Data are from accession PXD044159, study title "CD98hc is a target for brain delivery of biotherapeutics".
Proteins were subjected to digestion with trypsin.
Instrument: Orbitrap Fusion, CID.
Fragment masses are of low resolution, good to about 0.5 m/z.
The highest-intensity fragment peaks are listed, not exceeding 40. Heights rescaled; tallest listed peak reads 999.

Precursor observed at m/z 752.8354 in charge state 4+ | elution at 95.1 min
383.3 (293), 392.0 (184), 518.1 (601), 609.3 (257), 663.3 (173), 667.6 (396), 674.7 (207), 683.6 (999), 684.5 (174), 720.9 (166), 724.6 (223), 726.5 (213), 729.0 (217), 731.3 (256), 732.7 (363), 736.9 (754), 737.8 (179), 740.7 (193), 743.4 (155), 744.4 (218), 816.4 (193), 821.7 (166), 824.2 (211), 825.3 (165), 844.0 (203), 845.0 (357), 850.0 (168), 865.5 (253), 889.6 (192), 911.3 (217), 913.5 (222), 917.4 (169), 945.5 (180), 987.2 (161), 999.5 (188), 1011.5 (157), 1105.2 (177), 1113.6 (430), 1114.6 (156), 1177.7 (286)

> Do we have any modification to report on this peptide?
Yes, modified as follows: oxidation on M4.

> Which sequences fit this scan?
NYHM[+15.9949]YVYPVHWQFSELDQHPMDR, 0.95

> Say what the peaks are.
  518.1 y(4)
  824.2 b(6)
  845.0 y(13)^2+
  865.5 y(20)^3+
  911.3 y(21)^3+
  913.5 y(14)^2+
  999.5 b(15)^2+
  1011.5 y(8) or y(16)^2+
  1113.6 b(17)^2+
  1177.7 b(18)^2+

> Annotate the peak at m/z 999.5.
The identity of the m/z 999.5 peak is b(15)^2+: the first 15 residues (NYHMYVYPVHWQFSE), charge 2+.

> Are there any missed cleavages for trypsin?
None present.